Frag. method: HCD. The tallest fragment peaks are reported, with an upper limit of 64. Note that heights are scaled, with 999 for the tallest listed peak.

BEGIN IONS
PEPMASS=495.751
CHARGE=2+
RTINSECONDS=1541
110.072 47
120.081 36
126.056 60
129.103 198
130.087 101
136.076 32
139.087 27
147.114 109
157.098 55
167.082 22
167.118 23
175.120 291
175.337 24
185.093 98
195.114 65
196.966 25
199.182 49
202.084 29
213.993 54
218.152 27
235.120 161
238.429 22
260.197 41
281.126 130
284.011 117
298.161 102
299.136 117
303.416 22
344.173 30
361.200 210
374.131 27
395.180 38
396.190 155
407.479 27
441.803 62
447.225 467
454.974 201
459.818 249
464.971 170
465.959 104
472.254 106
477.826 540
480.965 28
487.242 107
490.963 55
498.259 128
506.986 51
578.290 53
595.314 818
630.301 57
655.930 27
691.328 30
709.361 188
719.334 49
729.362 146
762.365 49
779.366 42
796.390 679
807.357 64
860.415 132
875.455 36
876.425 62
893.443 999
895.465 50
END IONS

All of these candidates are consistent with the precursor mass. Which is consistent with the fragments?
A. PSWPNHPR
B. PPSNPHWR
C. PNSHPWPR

The answer is B.

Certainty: confident, 99%
Fragment ions:
- 110.072: imm(H)
- 157.098: int PS-CO
- 167.082: int PS-H2O
- 167.118: a2
- 175.120: y1
- 185.093: int PS
- 195.114: b2
- 202.084: int SN
- 235.120: int PH
- 281.126: int PSN-H2O
- 298.161: y4++
- 299.136: int PSN
- 344.173: y2-NH3
- 361.200: y2
- 396.190: b4
- 447.225: y7++
- 487.242: parent-NH3++
- 498.259: y3
- 578.290: y4-NH3
- 595.314: y4
- 630.301: b6
- 709.361: y5
- 719.334: int PSNPHW
- 779.366: y6-NH3
- 796.390: y6
- 893.443: y7